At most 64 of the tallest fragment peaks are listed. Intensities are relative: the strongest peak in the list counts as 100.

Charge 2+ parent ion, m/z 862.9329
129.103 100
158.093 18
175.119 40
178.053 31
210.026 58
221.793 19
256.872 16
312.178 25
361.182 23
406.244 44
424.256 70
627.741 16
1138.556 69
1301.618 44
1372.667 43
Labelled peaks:
175.119 y(1) +R
361.182 y(3) +GE
1138.556 y(11)
1301.618 y(12) +Y
1372.667 y(13) +A
424.256 b(4)
158.093 y(1)-NH3
406.244 b(4)-H2O
Top candidate: (-17.03)-QLKAYGGTFSQSIGER - 90%
Modifications: cyclisation to pyroglutamate on the N-terminus
Molecular formula: C76H117N21O25
Calculated monoisotopic mass: 1723.8529 Da
Precursor error: -1.0 ppm
Share of listed intensity explained: 57%
Bonds covered: 5 of 15
Protein's organism: Leishmania tarentolae

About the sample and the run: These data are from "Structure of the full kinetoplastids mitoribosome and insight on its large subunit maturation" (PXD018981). Species listed for the study: Leishmania tarentolae and Trypanosoma cruzi cruzi. Protein digestion was performed with trypsin. The instrument in this experiment was Q Exactive; ions were fragmented by HCD.